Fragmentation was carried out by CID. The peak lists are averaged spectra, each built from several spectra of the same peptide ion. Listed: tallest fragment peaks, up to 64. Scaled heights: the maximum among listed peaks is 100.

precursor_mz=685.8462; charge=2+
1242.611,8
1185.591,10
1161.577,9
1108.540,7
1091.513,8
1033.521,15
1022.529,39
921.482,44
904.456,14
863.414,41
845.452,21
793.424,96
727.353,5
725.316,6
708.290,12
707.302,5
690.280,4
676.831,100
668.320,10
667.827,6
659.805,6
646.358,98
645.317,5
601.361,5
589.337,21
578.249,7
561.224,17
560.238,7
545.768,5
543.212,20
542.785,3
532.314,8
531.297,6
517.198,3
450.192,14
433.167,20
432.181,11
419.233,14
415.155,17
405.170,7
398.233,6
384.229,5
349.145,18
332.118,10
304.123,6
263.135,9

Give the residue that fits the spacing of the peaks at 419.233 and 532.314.
The peaks are 113.081 apart, matching leucine or isoleucine (L/I) with residue mass 113.084.

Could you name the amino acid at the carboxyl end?
Phenylalanine, written F.

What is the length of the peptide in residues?
It contains 12 residues.

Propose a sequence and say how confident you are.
{"QGYTQFGGLRPF": 0.99}

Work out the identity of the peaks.
263.14 y2
419.23 y3
532.31 y4
589.34 y5
646.36 y6
793.42 y7
921.48 y8
1022.53 y9
1185.59 y10
1242.61 y11
349.15 b3
450.19 b4
578.25 b5
725.32 b6
1108.54 b10
904.46 y8-17
332.12 b3-17
432.18 b4-18
433.17 b4-17
560.24 b5-18
561.22 b5-17
707.30 b6-18
708.29 b6-17
1091.51 b10-17
545.77 b10-18(2+)
676.83 precursor-18(2+)
384.23 int. GGLR

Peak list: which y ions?
y2, y3, y4, y5, y6, y7, y8, y9, y10 and y11.

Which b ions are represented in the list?
b3, b4, b5, b6 and b10.